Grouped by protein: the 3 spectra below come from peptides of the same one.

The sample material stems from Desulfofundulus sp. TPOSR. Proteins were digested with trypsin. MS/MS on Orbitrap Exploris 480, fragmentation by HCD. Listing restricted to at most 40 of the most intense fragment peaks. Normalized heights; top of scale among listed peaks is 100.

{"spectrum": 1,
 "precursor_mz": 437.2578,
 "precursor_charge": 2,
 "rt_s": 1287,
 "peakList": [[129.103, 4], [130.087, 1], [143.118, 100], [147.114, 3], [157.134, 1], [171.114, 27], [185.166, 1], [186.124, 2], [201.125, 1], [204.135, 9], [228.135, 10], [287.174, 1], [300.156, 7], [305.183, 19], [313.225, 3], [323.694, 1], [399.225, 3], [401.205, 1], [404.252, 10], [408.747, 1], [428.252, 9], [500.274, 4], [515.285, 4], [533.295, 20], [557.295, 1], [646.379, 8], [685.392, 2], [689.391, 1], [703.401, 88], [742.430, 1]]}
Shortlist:
* GLGLEVTGK, 99%
What each peak is:
143.12 a2
703.40 y7
171.11 b2
533.30 y5
305.18 y3
404.25 y4
228.14 b3
428.25 prec-H2O++
204.14 y2
646.38 y6
300.16 GLE internal
129.10 y1-H2O
515.29 y5-H2O
147.11 y1
399.23 GLEV internal
685.39 y7-H2O
186.12 y2-H2O
201.13 VT internal
323.69 y6++
287.17 y3-H2O
130.09 y1-NH3
408.75 y8++

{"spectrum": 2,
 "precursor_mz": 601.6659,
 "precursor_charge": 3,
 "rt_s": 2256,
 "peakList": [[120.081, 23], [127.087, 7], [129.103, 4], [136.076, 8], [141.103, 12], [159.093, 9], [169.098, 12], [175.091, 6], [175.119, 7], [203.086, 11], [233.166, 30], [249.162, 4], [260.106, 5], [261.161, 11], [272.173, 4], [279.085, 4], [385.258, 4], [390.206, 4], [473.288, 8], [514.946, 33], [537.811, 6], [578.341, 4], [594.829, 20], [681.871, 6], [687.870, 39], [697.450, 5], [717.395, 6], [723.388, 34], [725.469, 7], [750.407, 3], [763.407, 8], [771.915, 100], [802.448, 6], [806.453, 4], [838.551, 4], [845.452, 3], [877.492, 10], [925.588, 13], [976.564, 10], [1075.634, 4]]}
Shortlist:
* IFPAWNEFTPGLVRR, 99%
What each peak is:
771.92 y13++
687.87 y11++
723.39 y12++
514.95 y13+++
233.17 a2
120.08 immonium F
594.83 y10++
141.10 PA-CO internal
169.10 PA internal
261.16 b2
159.09 immonium W
473.29 y8++
763.41 y13-NH3++
175.12 y1
537.81 y9++
697.45 y6
845.45 y14++

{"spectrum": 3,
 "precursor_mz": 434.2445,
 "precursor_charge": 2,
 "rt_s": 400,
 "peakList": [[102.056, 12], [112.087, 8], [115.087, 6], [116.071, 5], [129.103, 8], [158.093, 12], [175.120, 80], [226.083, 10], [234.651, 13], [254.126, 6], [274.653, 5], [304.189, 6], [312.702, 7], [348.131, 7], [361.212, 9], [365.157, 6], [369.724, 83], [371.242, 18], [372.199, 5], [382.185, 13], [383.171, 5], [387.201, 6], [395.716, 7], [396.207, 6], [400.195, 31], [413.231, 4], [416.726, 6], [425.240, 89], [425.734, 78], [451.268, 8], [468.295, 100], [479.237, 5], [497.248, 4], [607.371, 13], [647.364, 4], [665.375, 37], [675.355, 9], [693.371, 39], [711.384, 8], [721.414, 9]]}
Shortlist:
* ENRPPVR, 99%
What each peak is:
468.30 y4
425.24 prec-H2O++
369.72 y6++
175.12 y1
425.73 prec-NH3++
693.37 b6
665.38 a6
400.20 b3
371.24 y3
607.37 y5-NH3
234.65 y4++
382.19 b3-H2O
158.09 y1-NH3
102.06 a1
226.08 b2-H2O
361.21 y6-NH3++
675.36 b6-H2O
721.41 y6-NH3
451.27 y4-NH3
112.09 immonium R-NH3
312.70 y5++
304.19 y5-NH3++
383.17 b3-NH3
372.20 a3
479.24 b4-H2O
497.25 b4

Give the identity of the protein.
Indolepyruvate oxidoreductase subunit IorA (SAMN02745219_02830, A0A1M6KAT7, Desulfofundulus thermosubterraneus).

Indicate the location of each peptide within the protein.
GLGLEVTGK (290-298), IFPAWNEFTPGLVRR (300-314), ENRPPVR (534-540).

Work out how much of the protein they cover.
They account for 31 of the protein's 597 residues (5%).